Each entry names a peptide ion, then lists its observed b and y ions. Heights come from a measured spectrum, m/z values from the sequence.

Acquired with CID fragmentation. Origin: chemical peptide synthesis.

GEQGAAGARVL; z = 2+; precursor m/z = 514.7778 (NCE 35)
  m/z 187.071; i 6; label b2
  m/z 231.170; i 13; label y2
  m/z 258.169; i 4; label y5^2
  m/z 315.130; i 8; label b3
  m/z 329.206; i 1; label y7^2
  m/z 372.151; i 4; label b4
  m/z 387.271; i 21; label y3
  m/z 399.696; i 23; label b9^2
  m/z 421.746; i 39; label y9^2
  m/z 443.188; i 22; label b5
  m/z 449.230; i 100; label b10^2
  m/z 458.309; i 16; label y4
  m/z 486.267; i 2; label y10^2
  m/z 515.330; i 1; label y5
  m/z 571.247; i 7; label b7
  m/z 586.367; i 44; label y6
  m/z 642.284; i 12; label b8
  m/z 657.404; i 8; label y7
  m/z 714.426; i 21; label y8
  m/z 798.385; i 30; label b9
  m/z 842.484; i 3; label y9
  m/z 897.454; i 8; label b10

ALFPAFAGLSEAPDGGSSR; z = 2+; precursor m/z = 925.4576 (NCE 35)
  m/z 262.151; i 1; label y2
  m/z 332.197; i 2; label b3
  m/z 349.183; i 1; label y3
  m/z 406.204; i 1; label y4
  m/z 429.250; i 1; label b4
  m/z 438.196; i 1; label y9^2
  m/z 463.226; i 8; label y5
  m/z 500.287; i 3; label b5
  m/z 538.254; i 1; label y11^2
  m/z 578.253; i 2; label y6
  m/z 602.284; i 1; label y13^2
  m/z 647.355; i 7; label b6
  m/z 675.306; i 61; label y7
  m/z 718.392; i 13; label b7
  m/z 746.343; i 36; label y8
  m/z 759.863; i 100; label y16^2
  m/z 775.414; i 4; label b8
  m/z 833.397; i 38; label y17^2
  m/z 875.385; i 19; label y9
  m/z 888.498; i 24; label b9
  m/z 962.417; i 40; label y10
  m/z 975.530; i 8; label b10
  m/z 1075.501; i 7; label y11
  m/z 1104.572; i 12; label b11
  m/z 1132.523; i 30; label y12
  m/z 1175.609; i 34; label b12
  m/z 1203.560; i 19; label y13
  m/z 1272.662; i 1; label b13
  m/z 1350.628; i 8; label y14
  m/z 1387.689; i 2; label b14
  m/z 1421.666; i 1; label y15
  m/z 1444.711; i 1; label b15
  m/z 1501.732; i 1; label b16
  m/z 1518.718; i 11; label y16
  m/z 1588.764; i 1; label b17
  m/z 1665.787; i 1; label y17
  m/z 1675.796; i 1; label b18
  m/z 1778.871; i 1; label y18

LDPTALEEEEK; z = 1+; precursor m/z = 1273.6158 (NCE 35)
  m/z 405.198; i 1; label y3
  m/z 498.256; i 1; label b5
  m/z 534.241; i 3; label y4
  m/z 611.340; i 1; label b6
  m/z 663.283; i 2; label y5
  m/z 740.383; i 2; label b7
  m/z 776.367; i 3; label y6
  m/z 847.404; i 3; label y7
  m/z 869.425; i 3; label b8
  m/z 948.452; i 1; label y8
  m/z 998.468; i 7; label b9
  m/z 1045.505; i 100; label y9
  m/z 1127.510; i 6; label b10
  m/z 1160.532; i 1; label y10

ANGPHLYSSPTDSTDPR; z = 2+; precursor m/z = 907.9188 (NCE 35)
  m/z 272.172; i 42; label y2
  m/z 340.162; i 1; label b4
  m/z 387.199; i 1; label y3
  m/z 464.220; i 1; label b9^2
  m/z 477.220; i 2; label b5
  m/z 488.223; i 1; label y9^2
  m/z 488.246; i 1; label y4
  m/z 531.739; i 1; label y10^2
  m/z 563.270; i 1; label b11^2
  m/z 575.278; i 14; label y5
  m/z 590.305; i 11; label b6
  m/z 664.299; i 1; label b13^2
  m/z 669.812; i 3; label y12^2
  m/z 690.305; i 2; label y6
  m/z 714.823; i 1; label b14^2
  m/z 738.342; i 7; label y13^2
  m/z 753.368; i 10; label b7
  m/z 772.337; i 1; label b15^2
  m/z 786.868; i 6; label y14^2
  m/z 791.353; i 1; label y7
  m/z 815.379; i 17; label y15^2
  m/z 820.863; i 2; label b16^2
  m/z 840.400; i 6; label b8
  m/z 872.400; i 4; label y16^2
  m/z 888.406; i 9; label y8
  m/z 927.432; i 6; label b9
  m/z 975.438; i 8; label y9
  m/z 1024.485; i 1; label b10
  m/z 1062.470; i 16; label y10
  m/z 1125.532; i 1; label b11
  m/z 1225.533; i 22; label y11
  m/z 1240.559; i 17; label b12
  m/z 1327.591; i 1; label b13
  m/z 1338.617; i 10; label y12
  m/z 1428.639; i 1; label b14
  m/z 1475.676; i 1; label y13
  m/z 1543.666; i 100; label b15
  m/z 1572.729; i 1; label y14
  m/z 1640.719; i 1; label b16

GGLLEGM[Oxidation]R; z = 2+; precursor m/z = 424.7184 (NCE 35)
  m/z 175.119; i 3; label y1
  m/z 228.134; i 34; label b3
  m/z 311.155; i 14; label y5^2
  m/z 322.154; i 3; label y2
  m/z 341.218; i 31; label b4
  m/z 367.697; i 26; label y6^2
  m/z 379.176; i 65; label y3
  m/z 396.208; i 3; label y7^2
  m/z 470.261; i 26; label b5
  m/z 508.218; i 100; label y4
  m/z 527.282; i 2; label b6
  m/z 621.302; i 50; label y5
  m/z 674.318; i 3; label b7
  m/z 734.387; i 1; label y6
  m/z 791.408; i 1; label y7

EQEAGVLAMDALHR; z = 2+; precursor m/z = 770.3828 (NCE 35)
  m/z 258.108; i 2; label b2
  m/z 312.178; i 9; label y2
  m/z 387.151; i 2; label b3
  m/z 407.205; i 1; label y7^2
  m/z 425.262; i 6; label y3
  m/z 458.188; i 2; label b4
  m/z 463.747; i 1; label y8^2
  m/z 496.299; i 22; label y4
  m/z 513.282; i 1; label y9^2
  m/z 515.210; i 2; label b5
  m/z 541.792; i 4; label y10^2
  m/z 577.311; i 9; label y11^2
  m/z 611.326; i 21; label y5
  m/z 614.278; i 10; label b6
  m/z 641.832; i 11; label y12^2
  m/z 683.327; i 1; label b13^2
  m/z 705.862; i 5; label y13^2
  m/z 727.362; i 10; label b7
  m/z 742.366; i 48; label y6
  m/z 798.399; i 9; label b8
  m/z 813.404; i 71; label y7
  m/z 926.488; i 100; label y8
  m/z 929.440; i 6; label b9
  m/z 1025.556; i 12; label y9
  m/z 1044.467; i 8; label b10
  m/z 1082.578; i 34; label y10
  m/z 1115.504; i 3; label b11
  m/z 1153.615; i 17; label y11
  m/z 1228.588; i 5; label b12
  m/z 1282.657; i 11; label y12
  m/z 1365.647; i 10; label b13

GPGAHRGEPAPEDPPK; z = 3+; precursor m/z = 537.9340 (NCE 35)
  m/z 155.081; i 1; label b2
  m/z 171.113; i 1; label y3^2
  m/z 212.103; i 1; label b3
  m/z 244.166; i 2; label y2
  m/z 283.140; i 1; label b4
  m/z 288.654; i 1; label b6^2
  m/z 317.164; i 1; label b7^2
  m/z 341.218; i 29; label y3
  m/z 377.193; i 1; label y7^2
  m/z 381.686; i 3; label b8^2
  m/z 420.199; i 1; label b5
  m/z 425.719; i 1; label y8^2
  m/z 430.212; i 1; label b9^2
  m/z 456.245; i 1; label y4
  m/z 465.731; i 4; label b10^2
  m/z 514.257; i 1; label b11^2
  m/z 518.751; i 1; label y10^2
  m/z 576.300; i 1; label b6
  m/z 578.778; i 1; label b12^2
  m/z 585.288; i 1; label y5
  m/z 596.801; i 1; label y11^2
  m/z 633.322; i 1; label b7
  m/z 636.292; i 100; label b13^2
  m/z 665.331; i 1; label y12^2
  m/z 682.341; i 2; label y6
  m/z 684.818; i 1; label b14^2
  m/z 700.849; i 1; label y13^2
  m/z 729.360; i 3; label y14^2
  m/z 733.345; i 1; label b15^2
  m/z 753.378; i 1; label y7
  m/z 762.364; i 3; label b8
  m/z 850.430; i 2; label y8
  m/z 859.417; i 1; label b9
  m/z 930.454; i 2; label b10
  m/z 979.473; i 1; label y9
  m/z 1027.507; i 1; label b11
  m/z 1036.495; i 1; label y10
  m/z 1271.576; i 1; label b13

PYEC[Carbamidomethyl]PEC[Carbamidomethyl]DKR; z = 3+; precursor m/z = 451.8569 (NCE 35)
  m/z 152.111; i 10; label y2^2
  m/z 175.119; i 8; label y1
  m/z 209.624; i 1; label y3^2
  m/z 261.123; i 17; label b2
  m/z 289.639; i 17; label y4^2
  m/z 303.214; i 32; label y2
  m/z 354.161; i 1; label y5^2
  m/z 390.166; i 9; label b3
  m/z 402.687; i 17; label y6^2
  m/z 418.241; i 8; label y3
  m/z 482.702; i 32; label y7^2
  m/z 547.224; i 100; label y8^2
  m/z 550.197; i 18; label b4
  m/z 578.271; i 19; label y4
  m/z 590.226; i 1; label b9^2
  m/z 628.755; i 97; label y9^2
  m/z 647.249; i 1; label b5
  m/z 707.314; i 2; label y5
  m/z 776.292; i 5; label b6
  m/z 804.367; i 19; label y6
  m/z 936.323; i 1; label b7
  m/z 964.398; i 2; label y7
  m/z 1051.350; i 13; label b8
  m/z 1093.440; i 1; label y8

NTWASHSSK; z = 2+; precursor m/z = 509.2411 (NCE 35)
  m/z 147.113; i 1; label y1
  m/z 216.098; i 20; label b2
  m/z 229.622; i 1; label y4^2
  m/z 234.145; i 3; label y2
  m/z 273.138; i 1; label y5^2
  m/z 308.656; i 1; label y6^2
  m/z 321.177; i 12; label y3
  m/z 349.156; i 1; label b6^2
  m/z 392.672; i 1; label b7^2
  m/z 401.696; i 51; label y7^2
  m/z 402.177; i 51; label b3
  m/z 436.188; i 1; label b8^2
  m/z 452.220; i 35; label y8^2
  m/z 458.236; i 9; label y4
  m/z 473.214; i 8; label b4
  m/z 545.268; i 30; label y5
  m/z 560.246; i 2; label b5
  m/z 616.305; i 73; label y6
  m/z 697.305; i 6; label b6
  m/z 784.337; i 10; label b7
  m/z 802.384; i 100; label y7
  m/z 871.369; i 5; label b8
  m/z 903.432; i 1; label y8

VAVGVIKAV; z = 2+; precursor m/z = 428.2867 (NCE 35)
  m/z 171.113; i 40; label b2
  m/z 189.123; i 23; label y2
  m/z 265.189; i 1; label y5^2
  m/z 270.181; i 27; label b3
  m/z 293.700; i 1; label y6^2
  m/z 317.218; i 15; label y3
  m/z 327.203; i 37; label b4
  m/z 334.229; i 5; label b7^2
  m/z 343.234; i 87; label y7^2
  m/z 369.747; i 14; label b8^2
  m/z 378.753; i 3; label y8^2
  m/z 529.371; i 21; label y5
  m/z 539.355; i 20; label b6
  m/z 586.392; i 100; label y6
  m/z 667.450; i 34; label b7
  m/z 685.461; i 96; label y7
  m/z 738.487; i 37; label b8
  m/z 756.498; i 8; label y8